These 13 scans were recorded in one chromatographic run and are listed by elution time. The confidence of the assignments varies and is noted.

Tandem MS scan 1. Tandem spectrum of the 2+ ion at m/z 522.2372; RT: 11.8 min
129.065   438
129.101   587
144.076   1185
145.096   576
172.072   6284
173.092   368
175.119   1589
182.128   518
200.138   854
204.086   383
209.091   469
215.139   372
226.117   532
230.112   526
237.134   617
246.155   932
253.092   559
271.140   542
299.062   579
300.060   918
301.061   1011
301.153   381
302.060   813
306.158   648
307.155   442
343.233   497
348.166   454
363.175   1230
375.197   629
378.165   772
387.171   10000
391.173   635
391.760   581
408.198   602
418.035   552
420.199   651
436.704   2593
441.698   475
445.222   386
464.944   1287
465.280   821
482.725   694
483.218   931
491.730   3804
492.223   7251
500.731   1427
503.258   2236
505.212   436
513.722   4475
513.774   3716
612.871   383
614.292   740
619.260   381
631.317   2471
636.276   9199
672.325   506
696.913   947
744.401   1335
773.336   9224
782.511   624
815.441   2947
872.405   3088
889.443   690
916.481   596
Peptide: [Carbamyl]-QVHDTNMR (0.90)
Modified residues: carbamylation on the N-terminus
Precursor mass error: -1.5 ppm
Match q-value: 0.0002
Precursor neutral mass: 1042.460 Da
Residues whose order the peaks leave open: D4-T5
Fragment ions: 175.119 = y1, 306.158 = y2, 420.199 = y3, 636.276 = y5, 773.336 = y6, 387.171 = y6^2, 872.405 = y7, 436.704 = y7^2, 172.072 = b1, 271.140 = b2, 408.198 = b3, 378.165 = y6-H2O^2, 391.173 = b3-NH3, 505.212 = b4-H2O, 144.076 = a1, 513.722 = parent-NH3^2, 237.134 = internal-VH, 253.092 = internal-HD

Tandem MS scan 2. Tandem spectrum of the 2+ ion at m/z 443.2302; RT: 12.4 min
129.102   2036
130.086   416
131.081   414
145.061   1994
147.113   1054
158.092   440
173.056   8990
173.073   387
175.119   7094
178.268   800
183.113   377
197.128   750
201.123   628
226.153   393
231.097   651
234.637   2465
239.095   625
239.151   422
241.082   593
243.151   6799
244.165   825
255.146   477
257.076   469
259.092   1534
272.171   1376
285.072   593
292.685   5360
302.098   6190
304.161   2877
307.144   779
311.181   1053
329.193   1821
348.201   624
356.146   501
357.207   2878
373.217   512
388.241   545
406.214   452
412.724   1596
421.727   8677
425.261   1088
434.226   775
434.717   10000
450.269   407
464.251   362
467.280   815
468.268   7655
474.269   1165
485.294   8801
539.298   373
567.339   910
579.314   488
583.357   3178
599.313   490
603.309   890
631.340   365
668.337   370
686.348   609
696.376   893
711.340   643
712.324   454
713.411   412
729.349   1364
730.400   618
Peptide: [Carbamyl]-EEVPGRR (0.90)
Modified residues: carbamylation on the N-terminus
Precursor mass error: -0.7 ppm
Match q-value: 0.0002
Precursor neutral mass: 884.446 Da
Residues whose order the peaks leave open: G5-R6
Fragment ions: 175.119 = y1, 388.241 = y3, 485.294 = y4, 243.151 = y4^2, 292.685 = y5^2, 713.411 = y6, 357.207 = y6^2, 173.056 = b1, 302.098 = b2, 711.340 = b6, 158.092 = y1-NH3, 467.280 = y4-H2O, 468.268 = y4-NH3, 234.637 = y4-NH3^2, 567.339 = y5-NH3, 696.376 = y6-NH3, 348.201 = y6-H2O^2, 145.061 = a1, 434.226 = parent-H2O^2, 434.717 = parent-NH3^2, 197.128 = internal-VP, 311.181 = internal-PGR

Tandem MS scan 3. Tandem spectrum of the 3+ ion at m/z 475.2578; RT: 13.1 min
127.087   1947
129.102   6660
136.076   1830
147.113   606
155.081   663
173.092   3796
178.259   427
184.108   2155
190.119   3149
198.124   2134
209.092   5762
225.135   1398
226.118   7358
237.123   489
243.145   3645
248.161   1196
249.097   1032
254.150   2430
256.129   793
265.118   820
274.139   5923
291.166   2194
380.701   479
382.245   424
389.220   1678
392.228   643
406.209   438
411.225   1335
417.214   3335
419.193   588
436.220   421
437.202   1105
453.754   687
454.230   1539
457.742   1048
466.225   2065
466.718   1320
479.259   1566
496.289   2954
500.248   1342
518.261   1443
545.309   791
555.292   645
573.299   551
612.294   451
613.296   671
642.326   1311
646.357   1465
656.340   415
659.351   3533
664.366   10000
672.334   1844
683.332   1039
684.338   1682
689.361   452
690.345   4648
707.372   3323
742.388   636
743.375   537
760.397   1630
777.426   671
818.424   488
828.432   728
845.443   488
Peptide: FIQEIEHALGLGP (0.40)
Precursor neutral mass: 1422.752 Da
Fragment ions: 173.092 = y2, 664.366 = y7, 453.754 = y9^2, 389.220 = b3, 518.261 = b4, 760.397 = b6, 155.081 = y2-H2O, 573.299 = y11-H2O^2, 243.145 = b2-H2O, 500.248 = b4-H2O, 742.388 = b6-H2O, 743.375 = b6-NH3

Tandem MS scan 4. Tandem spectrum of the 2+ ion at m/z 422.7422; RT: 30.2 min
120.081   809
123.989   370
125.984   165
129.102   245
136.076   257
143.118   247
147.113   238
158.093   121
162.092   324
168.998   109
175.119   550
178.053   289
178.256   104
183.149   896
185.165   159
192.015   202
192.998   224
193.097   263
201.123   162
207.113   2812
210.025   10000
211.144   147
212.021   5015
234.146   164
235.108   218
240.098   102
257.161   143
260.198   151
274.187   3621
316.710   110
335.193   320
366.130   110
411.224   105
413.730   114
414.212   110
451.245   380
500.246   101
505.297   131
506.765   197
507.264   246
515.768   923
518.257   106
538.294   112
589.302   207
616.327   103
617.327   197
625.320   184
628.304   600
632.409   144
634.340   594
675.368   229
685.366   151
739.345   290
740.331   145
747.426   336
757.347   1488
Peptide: PIEAVTSK (0.90)
Modified residues: none
Precursor mass error: -0.4 ppm
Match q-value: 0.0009
Organism: Mus musculus
Precursor neutral mass: 843.470 Da
Residues whose order the peaks leave open: none
Fragment ions: 147.113 = y1, 234.146 = y2, 335.193 = y3, 505.297 = y5, 634.340 = y6, 747.426 = y7, 211.144 = b2, 411.224 = b4, 129.102 = y1-H2O, 616.327 = y6-H2O, 183.149 = a2

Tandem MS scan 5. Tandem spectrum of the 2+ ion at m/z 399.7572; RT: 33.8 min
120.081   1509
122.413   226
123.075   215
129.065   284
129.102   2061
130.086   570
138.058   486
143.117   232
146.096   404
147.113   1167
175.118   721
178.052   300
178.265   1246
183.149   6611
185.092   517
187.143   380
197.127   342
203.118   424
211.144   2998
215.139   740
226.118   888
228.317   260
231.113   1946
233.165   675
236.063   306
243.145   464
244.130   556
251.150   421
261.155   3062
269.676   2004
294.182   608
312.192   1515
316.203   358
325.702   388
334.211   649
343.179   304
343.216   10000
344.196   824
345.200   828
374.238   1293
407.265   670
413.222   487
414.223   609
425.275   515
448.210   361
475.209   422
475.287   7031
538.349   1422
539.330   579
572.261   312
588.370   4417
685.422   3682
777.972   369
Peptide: LPITLNK (0.90) or IPLTINK (0.10)
Modified residues: none
Precursor mass error: -1.6 ppm
Precursor neutral mass: 797.500 Da
Residues whose order the peaks leave open: none
Fragment ions, assuming the first: 147.113 = y1, 261.155 = y2, 374.238 = y3, 475.287 = y4, 588.370 = y5, 685.422 = y6, 343.216 = y6^2, 211.144 = b2, 425.275 = b4, 129.102 = y1-H2O, 130.086 = y1-NH3, 243.145 = y2-H2O, 244.130 = y2-NH3, 334.211 = y6-H2O^2, 407.265 = b4-H2O, 183.149 = a2, 187.143 = internal-IT-CO, 197.127 = internal-IT-H2O, 215.139 = internal-IT, 294.182 = internal-PIT-H2O, 312.192 = internal-PIT

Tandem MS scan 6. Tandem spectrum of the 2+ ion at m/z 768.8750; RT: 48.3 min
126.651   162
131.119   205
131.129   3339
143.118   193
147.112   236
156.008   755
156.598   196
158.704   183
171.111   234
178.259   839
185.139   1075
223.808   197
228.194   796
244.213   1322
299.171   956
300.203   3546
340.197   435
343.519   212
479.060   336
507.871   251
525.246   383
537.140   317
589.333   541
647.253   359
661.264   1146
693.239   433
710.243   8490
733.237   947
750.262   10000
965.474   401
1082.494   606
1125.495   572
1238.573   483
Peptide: VAQLC[Carbamidomethyl]DFNPK[Carbamyl]SSK (0.35)
Precursor neutral mass: 1535.735 Da
Fragment ions: 147.112 = y1, 589.333 = y5, 965.474 = y8, 1125.495 = y9, 1238.573 = y10, 171.111 = b2, 299.171 = b3, 143.118 = a2

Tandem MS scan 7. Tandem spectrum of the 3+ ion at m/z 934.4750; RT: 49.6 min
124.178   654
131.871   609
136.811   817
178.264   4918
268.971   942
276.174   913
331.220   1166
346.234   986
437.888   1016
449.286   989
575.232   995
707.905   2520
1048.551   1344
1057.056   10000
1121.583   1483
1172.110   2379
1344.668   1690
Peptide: ISEETQ[Deamidated]PETEELPPVAHGVPITDRR (0.85) or ISEETQPETEELPPVAHGVPITDRR with an M+1 precursor (0.05)
Modified residues: deamidation on Q6
Precursor mass error: +5.4 ppm
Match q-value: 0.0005
Organism: Mus musculus
Precursor neutral mass: 2800.403 Da
Residues whose order the peaks leave open: S2-E4, P7-L12, P13-D23
Fragment ions, assuming the first: 331.220 = y2, 707.905 = y13^2, 1057.056 = y19^2, 1121.583 = y20^2, 1172.110 = y21^2, 1344.668 = y24^2, 1048.551 = y19-NH3^2

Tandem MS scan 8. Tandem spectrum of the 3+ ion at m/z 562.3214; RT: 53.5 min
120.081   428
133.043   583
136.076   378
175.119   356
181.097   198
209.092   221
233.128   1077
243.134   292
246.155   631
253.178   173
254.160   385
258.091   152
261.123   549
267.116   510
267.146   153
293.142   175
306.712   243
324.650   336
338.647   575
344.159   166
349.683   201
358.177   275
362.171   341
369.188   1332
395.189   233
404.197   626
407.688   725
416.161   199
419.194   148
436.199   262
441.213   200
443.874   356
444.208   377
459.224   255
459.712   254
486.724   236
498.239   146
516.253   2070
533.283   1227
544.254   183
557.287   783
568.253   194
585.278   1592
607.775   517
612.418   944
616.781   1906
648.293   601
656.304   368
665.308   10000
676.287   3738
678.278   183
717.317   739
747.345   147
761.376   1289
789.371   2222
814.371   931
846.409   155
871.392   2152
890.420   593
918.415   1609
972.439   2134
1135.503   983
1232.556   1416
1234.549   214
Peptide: no confident match
Precursor neutral mass: 1683.942 Da

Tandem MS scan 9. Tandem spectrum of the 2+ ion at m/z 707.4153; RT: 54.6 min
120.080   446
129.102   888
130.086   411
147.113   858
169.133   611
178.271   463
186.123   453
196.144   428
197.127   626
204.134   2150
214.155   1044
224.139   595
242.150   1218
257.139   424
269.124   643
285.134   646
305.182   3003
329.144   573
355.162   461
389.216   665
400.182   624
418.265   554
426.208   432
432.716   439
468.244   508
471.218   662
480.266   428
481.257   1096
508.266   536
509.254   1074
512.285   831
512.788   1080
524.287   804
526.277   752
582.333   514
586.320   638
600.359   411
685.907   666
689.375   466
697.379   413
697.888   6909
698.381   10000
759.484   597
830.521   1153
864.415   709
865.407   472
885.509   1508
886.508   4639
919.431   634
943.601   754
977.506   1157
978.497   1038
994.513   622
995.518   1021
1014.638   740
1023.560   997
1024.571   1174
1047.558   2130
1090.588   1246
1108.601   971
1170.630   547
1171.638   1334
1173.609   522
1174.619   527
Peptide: DVNAAIAAIKTK[Carbamyl]R (0.25) or DVNAAIAAIK[Carbamyl]TKR (0.10)
Precursor neutral mass: 1412.816 Da
Fragment ions, assuming the first: 759.484 = y6, 830.521 = y7, 943.601 = y8, 1014.638 = y9, 600.359 = y11^2, 329.144 = b3, 400.182 = b4, 471.218 = b5

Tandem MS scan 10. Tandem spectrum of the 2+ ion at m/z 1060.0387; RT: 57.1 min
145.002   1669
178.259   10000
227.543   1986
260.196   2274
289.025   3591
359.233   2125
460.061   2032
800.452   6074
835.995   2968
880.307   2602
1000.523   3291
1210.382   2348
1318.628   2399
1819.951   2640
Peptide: ADQGLDFAATKAEPSQLDIK with an M+1 precursor (0.60)
Precursor neutral mass: 2118.063 Da (M+1 peak)
Fragment ions: 260.196 = y2, 800.452 = y7, 1000.523 = y9, 1318.628 = b13

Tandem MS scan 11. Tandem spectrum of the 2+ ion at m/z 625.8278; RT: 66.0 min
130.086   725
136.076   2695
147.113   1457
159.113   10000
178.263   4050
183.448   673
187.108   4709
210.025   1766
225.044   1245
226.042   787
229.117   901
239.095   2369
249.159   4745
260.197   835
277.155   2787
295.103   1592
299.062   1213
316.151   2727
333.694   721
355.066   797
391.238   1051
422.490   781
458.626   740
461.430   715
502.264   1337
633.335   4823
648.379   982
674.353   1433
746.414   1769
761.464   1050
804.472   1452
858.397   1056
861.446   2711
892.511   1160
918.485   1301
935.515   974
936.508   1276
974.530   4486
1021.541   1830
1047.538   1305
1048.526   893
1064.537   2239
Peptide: SVEMLK[Carbamyl]EMIK (0.80)
Precursor neutral mass: 1249.641 Da
Fragment ions: 147.113 = y1, 260.197 = y2, 391.238 = y3, 804.472 = y6, 935.515 = y7, 1064.537 = y8, 187.108 = b2, 316.151 = b3, 130.086 = y1-NH3, 502.264 = y4-H2O, 674.353 = y5-NH3, 918.485 = y7-NH3, 1047.538 = y8-NH3, 159.113 = a2

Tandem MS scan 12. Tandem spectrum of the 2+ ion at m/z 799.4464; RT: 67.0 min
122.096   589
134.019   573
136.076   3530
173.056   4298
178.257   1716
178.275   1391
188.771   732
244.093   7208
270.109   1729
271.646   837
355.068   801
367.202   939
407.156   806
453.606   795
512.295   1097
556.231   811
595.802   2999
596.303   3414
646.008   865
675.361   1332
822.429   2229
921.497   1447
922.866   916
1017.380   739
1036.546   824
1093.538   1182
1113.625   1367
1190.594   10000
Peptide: VIALYDFEARSRR with an M+2 precursor (0.40)
Precursor neutral mass: 1596.878 Da (M+2 peak)
Fragment ions: 921.497 = y7, 1036.546 = y8, 675.361 = b6, 822.429 = b7, 136.076 = Imm-Y

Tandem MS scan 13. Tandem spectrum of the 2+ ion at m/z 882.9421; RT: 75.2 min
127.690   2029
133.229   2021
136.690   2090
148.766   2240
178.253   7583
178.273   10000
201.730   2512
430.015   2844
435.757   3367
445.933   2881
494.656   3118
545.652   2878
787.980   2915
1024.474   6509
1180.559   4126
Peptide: GLQDGLRSSSNSRSGSR with an M+1 precursor (0.60)
Precursor neutral mass: 1763.870 Da (M+1 peak)
Fragment ions: 1024.474 = y10, 1180.559 = y11

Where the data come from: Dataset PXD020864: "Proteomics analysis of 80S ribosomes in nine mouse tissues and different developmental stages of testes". The biological material was derived from Mus musculus. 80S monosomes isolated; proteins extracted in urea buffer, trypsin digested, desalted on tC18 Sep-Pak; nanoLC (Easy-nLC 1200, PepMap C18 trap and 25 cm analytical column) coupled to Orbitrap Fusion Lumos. Recorded for this sample: material: brain; time: adult; extract: 80S ribosome (monosome) proteins. Digested with trypsin. Acquisition details: instrument Orbitrap Fusion Lumos, fragmentation HCD.